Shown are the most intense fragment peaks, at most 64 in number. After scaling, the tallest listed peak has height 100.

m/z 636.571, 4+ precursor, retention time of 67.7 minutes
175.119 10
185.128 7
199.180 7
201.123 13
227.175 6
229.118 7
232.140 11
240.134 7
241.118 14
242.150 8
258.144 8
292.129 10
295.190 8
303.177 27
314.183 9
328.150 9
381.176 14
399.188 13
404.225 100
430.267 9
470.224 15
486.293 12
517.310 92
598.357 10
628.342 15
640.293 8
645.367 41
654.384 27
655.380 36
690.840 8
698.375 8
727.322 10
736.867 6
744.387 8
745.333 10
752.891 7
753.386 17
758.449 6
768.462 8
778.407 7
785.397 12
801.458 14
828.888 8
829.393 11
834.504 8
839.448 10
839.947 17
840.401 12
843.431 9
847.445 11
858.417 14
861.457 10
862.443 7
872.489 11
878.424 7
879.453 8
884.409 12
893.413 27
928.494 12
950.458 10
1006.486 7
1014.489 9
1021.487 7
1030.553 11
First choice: [+42.0106]-SKAEAESLYQSKYEELQITAGR
Certainty: 0.99
Mods: acetylation on the N-terminus | Formula: C110H175N29O40 | Theoretical neutral mass: 2542.2551 Da | Explained intensity: 57% | Species: Homo sapiens | Neutral mass: 2542.255 Da | Residues the ladder does not order: S1-K2, A3-S7, Q10-E14
Fragment ions: y1 at 175.12 | int. SL at 201.12 | y2 at 232.14 | b2-H2O at 240.13 | b2-NH3 at 241.12 | int. LQ at 242.15 | b2 at 258.14 | int. YQ at 292.13 | y3 at 303.18 | y6-H2O^2+ at 314.18 | y4 at 404.23 | y5 at 517.31 | y6-NH3 at 628.34 | b6-H2O at 640.29 | y6 at 645.37 | b7-H2O at 727.32 | b7 at 745.33 | y13-H2O^2+ at 752.89 | y13-NH3^2+ at 753.39 | y7 at 758.45 | b14^2+ at 828.89 | b14^2+ 13C at 829.39 | b8-H2O at 840.40 | y14^2+ at 843.43 | b8 at 858.42 | b15-H2O^2+ at 884.41 | b15^2+ at 893.41 | b9 at 1021.49

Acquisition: The biological material was derived from Homo sapiens. Proteins were digested with trypsin. MS2 fragmentation method: HCD.